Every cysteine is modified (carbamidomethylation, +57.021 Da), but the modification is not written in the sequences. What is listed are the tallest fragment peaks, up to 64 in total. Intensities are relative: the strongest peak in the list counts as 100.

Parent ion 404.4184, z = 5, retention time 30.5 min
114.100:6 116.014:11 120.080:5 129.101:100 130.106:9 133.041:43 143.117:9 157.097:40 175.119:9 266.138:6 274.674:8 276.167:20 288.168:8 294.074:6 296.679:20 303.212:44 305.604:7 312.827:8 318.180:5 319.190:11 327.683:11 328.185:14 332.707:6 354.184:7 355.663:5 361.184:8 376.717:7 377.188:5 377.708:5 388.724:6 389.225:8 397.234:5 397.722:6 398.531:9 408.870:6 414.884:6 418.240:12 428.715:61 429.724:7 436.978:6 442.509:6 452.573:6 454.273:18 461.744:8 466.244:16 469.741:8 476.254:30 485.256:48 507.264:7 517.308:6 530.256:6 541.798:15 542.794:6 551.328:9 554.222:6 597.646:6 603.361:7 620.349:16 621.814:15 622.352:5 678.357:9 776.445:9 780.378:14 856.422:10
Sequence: GVAGAHGLLCLLSDHVDKR (99%)
Modified residues: only the fixed ones | Calculated mass: 2017.0527 Da | Share of listed intensity explained: 57% | Bonds covered: 12 of 18 | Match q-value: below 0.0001 | Taxon: Homo sapiens | Stretches of unproven order: G1-V2, G4-L8, S13-D14
Fragment matches:
- a2, 129.101
- y7++, 428.715
- y8++, 485.256
- y2, 303.212
- immonium C(cam), 133.041
- b2, 157.097
- y8-H2O++, 476.254
- y10++, 621.814
- y9++, 541.798
- y3, 418.240
- y5++, 327.683
- y7, 856.422
- y11++, 678.357
- b9, 776.445
- y1, 175.119
- y11+++, 452.573
- b9++, 388.724
- y16+++, 597.646
- y10+++, 414.884
- y4, 517.308

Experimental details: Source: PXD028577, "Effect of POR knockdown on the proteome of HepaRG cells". Biological source: Homo sapiens. The peptides come from proteins digested with trypsin. Analysis was carried out on 6550 iFunnel Q-TOF LC/MS.